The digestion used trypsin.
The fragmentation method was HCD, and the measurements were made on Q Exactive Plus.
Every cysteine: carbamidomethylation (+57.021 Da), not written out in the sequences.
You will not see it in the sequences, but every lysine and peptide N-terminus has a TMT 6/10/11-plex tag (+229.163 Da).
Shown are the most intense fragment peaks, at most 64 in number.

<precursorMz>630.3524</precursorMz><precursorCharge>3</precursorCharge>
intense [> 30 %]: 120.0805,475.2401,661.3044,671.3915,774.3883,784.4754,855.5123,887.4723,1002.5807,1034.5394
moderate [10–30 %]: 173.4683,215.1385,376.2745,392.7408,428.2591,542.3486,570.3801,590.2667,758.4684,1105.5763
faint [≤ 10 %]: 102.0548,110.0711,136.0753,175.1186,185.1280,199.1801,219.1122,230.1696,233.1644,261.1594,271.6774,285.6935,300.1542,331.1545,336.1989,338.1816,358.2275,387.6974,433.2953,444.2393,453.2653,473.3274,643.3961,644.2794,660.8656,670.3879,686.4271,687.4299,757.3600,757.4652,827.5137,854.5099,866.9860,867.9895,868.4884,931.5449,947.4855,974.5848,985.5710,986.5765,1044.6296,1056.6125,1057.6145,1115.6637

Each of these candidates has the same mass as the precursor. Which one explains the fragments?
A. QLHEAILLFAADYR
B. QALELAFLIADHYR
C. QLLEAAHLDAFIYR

Answer: B

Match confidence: confident, 99%
Marked peaks:
| m/z | ion |
|---|---|
| 102.05 | immonium E |
| 110.07 | immonium H |
| 120.08 | immonium F |
| 136.08 | immonium Y |
| 175.12 | y1 |
| 185.13 | int AL |
| 219.11 | int AF |
| 230.17 | intact tag |
| 233.16 | int FL-CO |
| 261.16 | int FL |
| 300.15 | int IAD |
| 331.15 | y5++ |
| 338.18 | y2 |
| 358.23 | b1 |
| 387.70 | y6++ |
| 444.24 | y7++ |
| 475.24 | y3 |
| 542.35 | b3 |
| 590.27 | y4 |
| 643.40 | a4 |
| 644.28 | y5-NH3 |
| 661.30 | y5 |
| 671.39 | b4 |
| 757.36 | y6-NH3 |
| 774.39 | y6 |
| 784.48 | b5 |
| 827.51 | a6 |
| 855.51 | b6 |
| 887.47 | y7 |
| 974.58 | a7 |
| 1002.58 | b7 |
| 1034.54 | y8 |
| 1105.58 | y9 |
| 1115.66 | b8 |